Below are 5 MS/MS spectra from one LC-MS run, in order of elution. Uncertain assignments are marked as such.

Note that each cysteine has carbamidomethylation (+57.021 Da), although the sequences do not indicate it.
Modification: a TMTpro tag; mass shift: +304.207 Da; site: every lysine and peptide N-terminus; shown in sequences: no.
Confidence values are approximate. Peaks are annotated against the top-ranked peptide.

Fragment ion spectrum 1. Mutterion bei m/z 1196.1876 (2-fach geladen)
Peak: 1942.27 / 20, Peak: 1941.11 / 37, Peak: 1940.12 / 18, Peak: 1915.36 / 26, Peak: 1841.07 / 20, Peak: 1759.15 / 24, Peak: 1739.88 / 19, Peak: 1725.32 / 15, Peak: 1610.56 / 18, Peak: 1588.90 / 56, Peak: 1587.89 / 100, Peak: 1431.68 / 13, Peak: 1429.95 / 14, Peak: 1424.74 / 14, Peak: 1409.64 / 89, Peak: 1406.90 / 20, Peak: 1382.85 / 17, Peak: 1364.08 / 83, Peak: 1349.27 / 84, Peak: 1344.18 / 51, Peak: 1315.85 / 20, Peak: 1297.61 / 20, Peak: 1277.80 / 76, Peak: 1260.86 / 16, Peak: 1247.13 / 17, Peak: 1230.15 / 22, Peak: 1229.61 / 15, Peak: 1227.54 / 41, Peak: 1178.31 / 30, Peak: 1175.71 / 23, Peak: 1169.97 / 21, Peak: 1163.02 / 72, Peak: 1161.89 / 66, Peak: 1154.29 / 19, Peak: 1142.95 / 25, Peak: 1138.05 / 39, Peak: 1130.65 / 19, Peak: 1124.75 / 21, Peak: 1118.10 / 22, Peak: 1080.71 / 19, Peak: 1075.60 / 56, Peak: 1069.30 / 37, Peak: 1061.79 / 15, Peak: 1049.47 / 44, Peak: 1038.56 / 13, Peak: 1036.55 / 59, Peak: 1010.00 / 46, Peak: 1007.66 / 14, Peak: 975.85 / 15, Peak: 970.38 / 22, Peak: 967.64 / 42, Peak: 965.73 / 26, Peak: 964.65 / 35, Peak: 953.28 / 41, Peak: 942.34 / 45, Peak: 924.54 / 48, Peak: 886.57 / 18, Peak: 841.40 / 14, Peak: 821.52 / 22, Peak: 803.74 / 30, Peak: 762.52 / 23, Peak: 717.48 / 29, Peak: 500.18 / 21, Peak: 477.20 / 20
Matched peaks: none made
Interpretation: none found
Neutral mass: 2390.361 Da

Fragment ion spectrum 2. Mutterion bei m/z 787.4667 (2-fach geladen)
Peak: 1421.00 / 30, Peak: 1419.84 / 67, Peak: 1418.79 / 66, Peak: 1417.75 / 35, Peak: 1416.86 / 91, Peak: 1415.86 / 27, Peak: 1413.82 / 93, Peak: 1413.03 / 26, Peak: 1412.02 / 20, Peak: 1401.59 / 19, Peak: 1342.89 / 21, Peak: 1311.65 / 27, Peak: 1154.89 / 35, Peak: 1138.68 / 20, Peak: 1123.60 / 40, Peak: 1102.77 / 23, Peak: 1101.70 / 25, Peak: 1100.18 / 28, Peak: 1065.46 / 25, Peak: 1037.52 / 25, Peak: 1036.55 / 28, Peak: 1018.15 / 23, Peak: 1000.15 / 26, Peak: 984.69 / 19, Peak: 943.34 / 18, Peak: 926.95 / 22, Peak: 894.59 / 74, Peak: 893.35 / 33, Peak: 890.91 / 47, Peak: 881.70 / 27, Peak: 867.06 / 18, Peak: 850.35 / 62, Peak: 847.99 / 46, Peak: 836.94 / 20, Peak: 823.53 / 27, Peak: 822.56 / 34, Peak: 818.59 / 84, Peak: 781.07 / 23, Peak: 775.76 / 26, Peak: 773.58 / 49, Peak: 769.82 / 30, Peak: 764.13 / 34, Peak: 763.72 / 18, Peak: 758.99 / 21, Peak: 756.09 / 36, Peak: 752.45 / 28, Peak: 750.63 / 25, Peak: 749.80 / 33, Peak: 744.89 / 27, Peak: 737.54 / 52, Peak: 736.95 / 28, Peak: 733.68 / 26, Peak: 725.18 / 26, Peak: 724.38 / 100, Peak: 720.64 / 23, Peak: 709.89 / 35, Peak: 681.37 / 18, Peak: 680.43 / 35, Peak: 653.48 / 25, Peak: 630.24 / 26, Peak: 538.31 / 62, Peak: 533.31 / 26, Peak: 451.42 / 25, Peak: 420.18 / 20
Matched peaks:
b1: 420.18
y1: 451.42
b2: 533.31
y2: 538.31
b3: 680.43
b3+i: 681.37
y3: 724.38
b4: 737.54
b5: 850.35
y5: 894.59
b6: 1036.55
b7: 1123.60
y7: 1154.89
Interpretation: DLFGIWSK
Certainty: 0.95
Not ruled out: none
Backbone bonds with an ion: 7 of 7
Neutral mass: 1572.919 Da

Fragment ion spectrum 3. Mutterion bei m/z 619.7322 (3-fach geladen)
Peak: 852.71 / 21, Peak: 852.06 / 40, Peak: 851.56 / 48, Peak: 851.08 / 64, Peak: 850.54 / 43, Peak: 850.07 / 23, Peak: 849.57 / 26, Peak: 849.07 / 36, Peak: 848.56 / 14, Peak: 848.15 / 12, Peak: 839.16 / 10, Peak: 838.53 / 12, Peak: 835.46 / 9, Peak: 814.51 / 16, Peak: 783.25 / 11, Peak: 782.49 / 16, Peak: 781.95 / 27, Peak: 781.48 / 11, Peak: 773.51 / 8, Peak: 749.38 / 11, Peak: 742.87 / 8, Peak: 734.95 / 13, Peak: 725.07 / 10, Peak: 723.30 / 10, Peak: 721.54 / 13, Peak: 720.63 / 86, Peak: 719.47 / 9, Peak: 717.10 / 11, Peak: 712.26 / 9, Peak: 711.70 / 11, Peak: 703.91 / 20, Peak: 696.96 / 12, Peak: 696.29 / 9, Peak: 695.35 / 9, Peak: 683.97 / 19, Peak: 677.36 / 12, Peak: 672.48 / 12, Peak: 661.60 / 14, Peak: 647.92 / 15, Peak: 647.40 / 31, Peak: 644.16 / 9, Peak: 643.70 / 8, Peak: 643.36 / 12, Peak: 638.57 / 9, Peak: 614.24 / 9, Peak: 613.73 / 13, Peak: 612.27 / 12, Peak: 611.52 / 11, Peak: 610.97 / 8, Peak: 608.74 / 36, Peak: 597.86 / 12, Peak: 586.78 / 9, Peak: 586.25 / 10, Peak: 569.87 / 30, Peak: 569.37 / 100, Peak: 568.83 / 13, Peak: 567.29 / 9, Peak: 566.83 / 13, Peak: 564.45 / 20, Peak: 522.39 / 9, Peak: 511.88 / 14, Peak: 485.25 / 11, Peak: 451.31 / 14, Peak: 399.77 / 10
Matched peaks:
y1: 451.31
y2: 564.45
b4(2+): 569.37
b5(2+): 597.86
b6(2+): 647.40
y7(2+): 683.97
y4: 720.63
y4+i: 721.54
y5: 835.46
Interpretation: WKVDGVLK
Certainty: 0.85
Not ruled out: none
Backbone bonds with an ion: 6 of 7
Neutral mass: 1856.175 Da

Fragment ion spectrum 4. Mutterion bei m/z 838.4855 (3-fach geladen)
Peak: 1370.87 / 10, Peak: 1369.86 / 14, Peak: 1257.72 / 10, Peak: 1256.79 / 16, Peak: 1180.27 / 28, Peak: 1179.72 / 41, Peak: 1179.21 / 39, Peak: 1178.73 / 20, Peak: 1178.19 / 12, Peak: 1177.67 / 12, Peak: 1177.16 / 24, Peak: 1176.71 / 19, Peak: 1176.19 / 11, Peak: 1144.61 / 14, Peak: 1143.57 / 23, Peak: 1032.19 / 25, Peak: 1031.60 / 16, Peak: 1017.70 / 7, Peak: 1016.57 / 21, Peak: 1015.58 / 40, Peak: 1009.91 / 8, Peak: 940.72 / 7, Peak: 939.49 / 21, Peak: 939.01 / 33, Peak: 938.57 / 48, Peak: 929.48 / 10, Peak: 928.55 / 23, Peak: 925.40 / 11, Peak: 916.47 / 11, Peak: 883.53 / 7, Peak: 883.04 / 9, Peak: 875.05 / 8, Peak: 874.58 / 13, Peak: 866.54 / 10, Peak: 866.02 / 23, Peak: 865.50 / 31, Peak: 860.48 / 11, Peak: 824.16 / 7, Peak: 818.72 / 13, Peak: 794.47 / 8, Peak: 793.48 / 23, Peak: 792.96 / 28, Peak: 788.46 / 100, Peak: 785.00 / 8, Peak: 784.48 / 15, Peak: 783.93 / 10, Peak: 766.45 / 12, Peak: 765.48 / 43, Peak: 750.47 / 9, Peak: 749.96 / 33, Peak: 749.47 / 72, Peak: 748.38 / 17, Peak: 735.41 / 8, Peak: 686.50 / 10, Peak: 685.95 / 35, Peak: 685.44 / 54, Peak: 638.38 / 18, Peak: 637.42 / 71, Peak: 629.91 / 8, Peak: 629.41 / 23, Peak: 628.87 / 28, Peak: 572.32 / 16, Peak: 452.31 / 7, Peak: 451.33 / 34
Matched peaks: none made
Interpretation: no confident match
Neutral mass: 2512.435 Da

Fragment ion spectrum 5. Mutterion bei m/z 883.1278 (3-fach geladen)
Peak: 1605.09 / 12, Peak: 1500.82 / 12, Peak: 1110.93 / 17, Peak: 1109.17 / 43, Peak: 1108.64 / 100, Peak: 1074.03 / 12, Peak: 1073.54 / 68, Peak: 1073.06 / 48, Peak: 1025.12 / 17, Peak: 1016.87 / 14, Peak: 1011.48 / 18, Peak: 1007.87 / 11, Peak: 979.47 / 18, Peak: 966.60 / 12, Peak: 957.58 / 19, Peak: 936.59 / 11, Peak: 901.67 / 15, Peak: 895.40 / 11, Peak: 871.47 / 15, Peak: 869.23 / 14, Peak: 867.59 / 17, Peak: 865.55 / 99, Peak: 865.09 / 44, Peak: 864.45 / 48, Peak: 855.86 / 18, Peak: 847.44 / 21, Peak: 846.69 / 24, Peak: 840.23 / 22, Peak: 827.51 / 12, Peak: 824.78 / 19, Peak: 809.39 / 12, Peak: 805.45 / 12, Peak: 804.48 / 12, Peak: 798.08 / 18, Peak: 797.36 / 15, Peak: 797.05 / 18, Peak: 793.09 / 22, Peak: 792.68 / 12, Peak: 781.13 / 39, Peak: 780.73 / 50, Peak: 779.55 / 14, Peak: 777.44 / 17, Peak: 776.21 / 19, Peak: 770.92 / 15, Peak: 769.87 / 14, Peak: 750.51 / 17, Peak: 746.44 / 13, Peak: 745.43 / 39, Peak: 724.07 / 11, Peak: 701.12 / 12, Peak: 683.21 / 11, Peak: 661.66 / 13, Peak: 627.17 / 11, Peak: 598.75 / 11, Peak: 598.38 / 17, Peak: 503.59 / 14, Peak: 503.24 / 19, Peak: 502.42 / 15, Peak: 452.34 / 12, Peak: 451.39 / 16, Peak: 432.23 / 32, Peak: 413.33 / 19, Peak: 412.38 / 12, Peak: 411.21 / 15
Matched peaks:
y3: 432.23
y4: 503.24
y5-18: 598.38
b10-18(2+): 750.51
y7: 847.44
b15(2+): 1016.87
b16(2+): 1073.54
b17(2+): 1108.64
Interpretation: YTQIVWATSYLIGCAIAPCR
Certainty: 0.60
Not ruled out: none
Neutral mass: 2646.362 Da

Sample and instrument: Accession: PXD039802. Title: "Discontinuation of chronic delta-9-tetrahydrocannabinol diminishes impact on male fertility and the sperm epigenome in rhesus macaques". Material from Macaca mulatta was analysed. Seminal fluid proteins digested on S-Trap micro with trypsin, labelled with TMTpro 18-plex in two plexes with pooled references; 2D reversed-phase fractionation (20 fractions), 140-min LC, Orbitrap Fusion SPS-MS3. The sample: run type: fraction series; material: seminal fluid; mixed conditions: pre-THC, moderate THC, heavy THC and post-discontinuation samples plus pooled reference. Protease: trypsin. Measurements were performed with Orbitrap Fusion as the instrument. Low-resolution MS/MS; allow 0.5 m/z on fragment masses.